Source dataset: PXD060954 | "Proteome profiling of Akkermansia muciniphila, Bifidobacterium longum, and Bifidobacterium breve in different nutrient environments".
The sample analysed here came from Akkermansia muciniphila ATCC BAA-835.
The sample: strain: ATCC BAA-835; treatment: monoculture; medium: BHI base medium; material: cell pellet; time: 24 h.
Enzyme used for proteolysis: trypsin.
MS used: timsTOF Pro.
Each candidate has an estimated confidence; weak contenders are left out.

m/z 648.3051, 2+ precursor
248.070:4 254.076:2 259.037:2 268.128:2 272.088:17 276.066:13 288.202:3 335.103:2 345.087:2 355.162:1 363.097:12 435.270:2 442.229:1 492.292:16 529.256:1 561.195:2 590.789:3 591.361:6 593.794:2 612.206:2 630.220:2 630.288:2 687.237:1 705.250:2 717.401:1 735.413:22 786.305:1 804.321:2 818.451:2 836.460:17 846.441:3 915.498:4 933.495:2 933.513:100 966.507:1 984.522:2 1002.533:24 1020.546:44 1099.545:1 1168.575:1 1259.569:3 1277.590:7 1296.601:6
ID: DC[+57.0215]SPTSGVGFIR
Chance of being right: 99%
Also possible: none found
Molecular formula: C54H86N16O19S; Monoisotopic mass: 1294.5976 Da; Error: -1.5 ppm; Backbone bonds with an ion: 9 of 11; Protein match: 2,3-bisphosphoglycerate-independent phosphoglycerate mutase (gpmI, B2UMU5)
Matched peaks: 248.070 (a2+), 276.066 (b2+), 288.202 (y2+), 335.103 (a3+), 345.087 (b3-H2O+), 363.097 (b3+), 435.270 (y3+), 442.229 (int PTSGV), 492.292 (y4+), 561.195 (b5+), 590.789 (y11++), 591.361 (y5+), 630.220 (b6-H2O+), 687.237 (b7-H2O+), 705.250 (b7+), 717.401 (y7-H2O+), 735.413 (y7+), 786.305 (b8-H2O+), 804.321 (b8+), 818.451 (y8-H2O+), 836.460 (y8+), 915.498 (y9-H2O+), 933.513 (y9+), 1002.533 (y10-H2O+), 1020.546 (y10+)